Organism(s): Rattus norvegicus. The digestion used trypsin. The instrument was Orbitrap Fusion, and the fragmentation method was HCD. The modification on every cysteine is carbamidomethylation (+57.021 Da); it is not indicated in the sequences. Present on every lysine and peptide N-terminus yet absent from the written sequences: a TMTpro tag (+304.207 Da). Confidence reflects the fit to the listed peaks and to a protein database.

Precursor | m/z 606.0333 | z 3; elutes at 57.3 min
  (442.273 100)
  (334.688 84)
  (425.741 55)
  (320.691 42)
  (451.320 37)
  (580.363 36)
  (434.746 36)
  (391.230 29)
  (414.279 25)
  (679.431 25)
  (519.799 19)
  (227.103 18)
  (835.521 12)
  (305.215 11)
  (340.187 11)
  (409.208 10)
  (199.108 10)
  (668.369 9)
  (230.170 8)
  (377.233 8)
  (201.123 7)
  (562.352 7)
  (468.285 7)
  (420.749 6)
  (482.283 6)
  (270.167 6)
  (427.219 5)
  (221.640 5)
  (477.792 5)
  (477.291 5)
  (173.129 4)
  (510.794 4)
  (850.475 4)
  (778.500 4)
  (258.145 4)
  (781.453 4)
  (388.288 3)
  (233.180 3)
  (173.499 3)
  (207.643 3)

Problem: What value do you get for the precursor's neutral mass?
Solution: 1815.078 Da, calculated as (m/z − 1.00728) × 3.

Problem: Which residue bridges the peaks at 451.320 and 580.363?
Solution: Observed 129.043, residue mass 129.043, matched to glutamate (E).

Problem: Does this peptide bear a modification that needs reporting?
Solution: No, none.

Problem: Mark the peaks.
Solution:
m/z 442.273: b1
m/z 334.688: b3(2+)
m/z 425.741: b5-H2O(2+)
m/z 451.320: y1
m/z 580.363: y2
m/z 434.746: b5(2+)
m/z 391.230: b4(2+)
m/z 414.279: a1
m/z 679.431: y3
m/z 519.799: b7(2+)
m/z 227.103: internal PE
m/z 835.521: y5
m/z 305.215: whole tag
m/z 340.187: internal PEL
m/z 199.108: internal PE-CO
m/z 668.369: b3
m/z 201.123: internal LS
m/z 562.352: y2-H2O
m/z 482.283: b6-H2O(2+)
m/z 270.167: b2(2+)
m/z 427.219: internal PELS
m/z 221.640: b1(2+)
m/z 173.129: internal LS-CO
m/z 510.794: b7-H2O(2+)
m/z 850.475: b5-H2O
m/z 778.500: y4
m/z 258.145: internal SIG
m/z 781.453: b4

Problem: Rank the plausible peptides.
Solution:
#1 HPELSIGVVEK, 99%